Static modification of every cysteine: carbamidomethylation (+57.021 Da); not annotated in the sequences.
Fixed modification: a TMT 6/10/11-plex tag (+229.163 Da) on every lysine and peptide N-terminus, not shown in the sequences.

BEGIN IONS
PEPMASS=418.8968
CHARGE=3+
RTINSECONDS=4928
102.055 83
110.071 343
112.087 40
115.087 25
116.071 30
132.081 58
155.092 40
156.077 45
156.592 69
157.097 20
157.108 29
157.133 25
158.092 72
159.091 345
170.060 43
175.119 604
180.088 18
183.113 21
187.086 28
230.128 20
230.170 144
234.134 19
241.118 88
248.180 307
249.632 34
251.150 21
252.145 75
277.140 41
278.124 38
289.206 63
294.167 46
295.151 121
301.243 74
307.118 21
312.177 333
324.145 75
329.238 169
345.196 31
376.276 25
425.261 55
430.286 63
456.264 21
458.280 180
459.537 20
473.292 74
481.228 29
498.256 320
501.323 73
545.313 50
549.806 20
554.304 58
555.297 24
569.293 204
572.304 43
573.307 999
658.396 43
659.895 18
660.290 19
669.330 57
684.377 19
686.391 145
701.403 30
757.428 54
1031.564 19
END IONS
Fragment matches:
102.055  imm E
110.071  imm H
112.087  imm R-NH3
156.592  y2++
157.108  y1-H2O+
158.092  y1-NH3+
159.091  imm W
175.119  y1+
230.170  whole tag
241.118  y3-NH3++
249.632  y3++
294.167  y2-H2O+
295.151  y2-NH3+
301.243  a1+
312.177  y2+
324.145  internal WH
329.238  b1+
430.286  a2+
458.280  b2+
481.228  y3-NH3+
498.256  y3+
545.313  a3+
555.297  b3-H2O+
569.293  y4+
573.307  b3+
658.396  a4+
686.391  b4+
757.428  b5+
Top hit: VEDLAWHR (confidence 0.99)
Mods: only the fixed ones | Intensity explained: 76% | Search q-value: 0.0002 | From protein: LIM and cysteine-rich domains protein 1 (Lmcd1, Q8VEE1) | Location: 323-330 | Observed mass: 1253.669 Da

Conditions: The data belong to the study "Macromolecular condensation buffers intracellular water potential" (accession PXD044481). Material from Mus musculus was analysed. Recorded for this sample: material: primary lung fibroblasts; tmt channels: control, hypoosmotic, hyperosmotic, low temperature, high temperature (duplicates) mixed in one run. Enzyme used for proteolysis: trypsin. Fragmentation was carried out by HCD, with Q Exactive as the instrument.